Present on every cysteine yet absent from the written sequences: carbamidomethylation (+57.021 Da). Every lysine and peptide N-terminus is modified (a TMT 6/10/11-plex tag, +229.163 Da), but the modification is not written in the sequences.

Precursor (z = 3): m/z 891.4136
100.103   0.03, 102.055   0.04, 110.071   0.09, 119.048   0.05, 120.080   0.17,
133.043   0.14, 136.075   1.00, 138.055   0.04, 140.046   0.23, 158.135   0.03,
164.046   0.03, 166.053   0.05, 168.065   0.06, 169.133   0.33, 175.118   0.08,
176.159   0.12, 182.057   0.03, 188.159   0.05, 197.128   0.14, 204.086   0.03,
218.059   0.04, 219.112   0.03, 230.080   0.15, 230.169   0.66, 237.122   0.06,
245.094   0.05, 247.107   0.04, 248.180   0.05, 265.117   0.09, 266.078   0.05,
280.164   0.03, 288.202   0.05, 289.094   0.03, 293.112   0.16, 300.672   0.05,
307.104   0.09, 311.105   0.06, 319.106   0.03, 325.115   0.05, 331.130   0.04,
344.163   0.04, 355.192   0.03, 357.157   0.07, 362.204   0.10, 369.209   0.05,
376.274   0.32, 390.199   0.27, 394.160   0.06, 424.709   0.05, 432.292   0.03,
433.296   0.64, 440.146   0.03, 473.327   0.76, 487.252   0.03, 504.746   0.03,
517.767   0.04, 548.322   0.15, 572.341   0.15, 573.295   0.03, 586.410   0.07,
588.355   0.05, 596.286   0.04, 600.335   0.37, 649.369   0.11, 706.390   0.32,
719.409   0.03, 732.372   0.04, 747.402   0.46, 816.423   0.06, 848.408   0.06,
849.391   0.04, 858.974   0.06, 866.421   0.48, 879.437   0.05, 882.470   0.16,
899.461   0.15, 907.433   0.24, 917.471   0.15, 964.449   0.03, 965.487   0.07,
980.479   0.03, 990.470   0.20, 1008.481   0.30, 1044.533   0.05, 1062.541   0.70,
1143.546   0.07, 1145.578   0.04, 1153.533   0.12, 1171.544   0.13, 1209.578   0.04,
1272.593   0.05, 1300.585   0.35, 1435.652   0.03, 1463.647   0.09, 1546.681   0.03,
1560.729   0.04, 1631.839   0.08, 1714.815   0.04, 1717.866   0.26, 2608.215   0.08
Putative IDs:
- CPIFCTYEYM[Oxidation]PVCGTDGK (confidence 99%)
Theoretical neutral mass: 2671.2196 Da; Precursor error: -0.2 ppm; Intensity explained: 71%; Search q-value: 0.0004; Source protein: Kazal-like domain-containing protein (NEMVEDRAFT_v1g113718, A7SCV7)
Fragment ions: 102.06: E immonium, 120.08: F immonium, 133.04: C(cam) immonium, 136.08: Y immonium, 169.13: int. PV-CO, 197.13: int. PV, 218.06: int. CG, 230.17: intact tag, 237.12: int. TY-CO, 245.09: int. M[Oxidation]P, 247.11: int. TY-H2O, 265.12: int. TY, 293.11: int. YE, 311.11: int. YM[Oxidation], 319.11: int. CGT, 344.16: int. M[Oxidation]PV, 357.16: int. PVC, 362.20: a1, 376.27: y1, 390.20: b1, 394.16: int. TYE, 424.71: y6-H2O++, 433.30: y2, 440.15: int. EYM[Oxidation], 487.25: b2, 548.32: y3, 572.34: a3, 596.29: y9-H2O++, 600.34: b3, 649.37: y4, 706.39: y5, 719.41: a4, 747.40: b4, 848.41: y6-H2O, 849.39: y6-NH3, 866.42: y6, 879.44: a5, 907.43: b5, 965.49: y7, 990.47: b6-H2O, 1008.48: b6, 1044.53: y8-H2O, 1062.54: y8, 1143.55: a7, 1145.58: y9-CH4SO, 1153.53: b7-H2O, 1171.54: b7, 1209.58: y9, 1272.59: a8, 1300.59: b8, 1435.65: a9, 1463.65: b9, 1546.68: b10-CH4SO

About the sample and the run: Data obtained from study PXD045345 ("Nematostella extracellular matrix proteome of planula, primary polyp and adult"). This one is from Nematostella vectensis. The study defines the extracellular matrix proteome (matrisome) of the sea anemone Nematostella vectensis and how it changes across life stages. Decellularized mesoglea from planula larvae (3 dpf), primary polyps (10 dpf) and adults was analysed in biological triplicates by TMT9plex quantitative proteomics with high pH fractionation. Sample conditions: material: decellularized mesoglea (extracellular matrix). The protease here was trypsin. Source instrument: Q Exactive.